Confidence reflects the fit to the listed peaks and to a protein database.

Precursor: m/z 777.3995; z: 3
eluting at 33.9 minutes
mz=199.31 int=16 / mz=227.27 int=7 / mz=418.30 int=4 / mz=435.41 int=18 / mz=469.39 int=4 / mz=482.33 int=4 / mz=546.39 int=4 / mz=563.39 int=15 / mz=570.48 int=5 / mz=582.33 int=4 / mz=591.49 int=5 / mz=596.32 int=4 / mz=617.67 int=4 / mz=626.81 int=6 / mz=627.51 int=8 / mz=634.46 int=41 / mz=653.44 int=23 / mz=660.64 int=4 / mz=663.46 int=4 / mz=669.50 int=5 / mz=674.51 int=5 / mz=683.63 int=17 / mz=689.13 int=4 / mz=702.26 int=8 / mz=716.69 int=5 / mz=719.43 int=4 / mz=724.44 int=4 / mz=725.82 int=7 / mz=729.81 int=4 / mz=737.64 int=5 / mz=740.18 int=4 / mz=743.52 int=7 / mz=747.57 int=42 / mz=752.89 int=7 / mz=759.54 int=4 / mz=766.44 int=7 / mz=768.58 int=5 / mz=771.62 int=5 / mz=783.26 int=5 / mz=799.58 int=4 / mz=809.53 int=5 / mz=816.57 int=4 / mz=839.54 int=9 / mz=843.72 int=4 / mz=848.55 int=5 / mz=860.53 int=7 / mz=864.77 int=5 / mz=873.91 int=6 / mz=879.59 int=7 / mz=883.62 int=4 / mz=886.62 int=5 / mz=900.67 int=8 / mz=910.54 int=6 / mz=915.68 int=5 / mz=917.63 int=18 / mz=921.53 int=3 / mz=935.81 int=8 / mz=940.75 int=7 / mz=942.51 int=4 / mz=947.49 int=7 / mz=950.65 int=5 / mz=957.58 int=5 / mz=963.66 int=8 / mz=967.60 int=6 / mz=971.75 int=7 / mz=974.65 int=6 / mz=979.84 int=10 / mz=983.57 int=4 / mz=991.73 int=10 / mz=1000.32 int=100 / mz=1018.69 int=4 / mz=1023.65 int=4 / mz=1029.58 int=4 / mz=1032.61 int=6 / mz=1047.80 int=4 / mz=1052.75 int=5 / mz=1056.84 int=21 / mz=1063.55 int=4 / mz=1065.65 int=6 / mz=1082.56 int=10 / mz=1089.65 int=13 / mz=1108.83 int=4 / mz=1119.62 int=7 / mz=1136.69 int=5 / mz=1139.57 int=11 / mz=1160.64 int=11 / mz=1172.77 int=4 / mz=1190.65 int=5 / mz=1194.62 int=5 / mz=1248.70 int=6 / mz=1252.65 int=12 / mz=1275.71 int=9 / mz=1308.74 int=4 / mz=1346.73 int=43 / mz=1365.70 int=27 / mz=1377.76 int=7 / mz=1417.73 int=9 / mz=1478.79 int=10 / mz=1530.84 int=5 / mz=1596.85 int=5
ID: IIGAAD(cam)AMLAADAGDGLLAQPYR, probability 55%; else IIGAADAM(cam)LAADAGDGLLAQPYR, probability 5%
Localization is not certain.
Ion assignments, taking the likeliest candidate:
| m/z | ion |
|---|---|
| 1346.73 | y13 |
| 747.57 | y6 |
| 634.46 | y5 |
| 917.63 | y8 |
| 435.41 | y3 |
| 199.31 | a2 |
| 563.39 | y4 |
| 1089.65 | y10 |
| 1160.64 | y11 |
| 979.84 | y19-H2O(2+) |
| 1275.71 | y12 |
| 1417.73 | y14 |
| 227.27 | b2 |
| 860.53 | y7 |
| 1032.61 | y9 |
| 669.50 | b7 |
| 1052.75 | y21(2+) |
| 1530.84 | y15 |
| 546.39 | y4-NH3 |
| 418.30 | y3-NH3 |

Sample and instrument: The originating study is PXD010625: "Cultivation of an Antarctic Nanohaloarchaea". Recorded for this sample: run type: fraction series; organism: Candidatus Nanohaloarchaeum antarcticus with Halorubrum lacusprofundi (enrichment co-culture); material: cells (whole cell protein extract); extract: SDS-PAGE gel slice, in-gel trypsin digest; fraction: gel slice 52-95 kDa. Digest: trypsin. Instrument | Orbitrap Fusion Lumos. Fragments were measured at unit resolution, so match them within 0.5 m/z.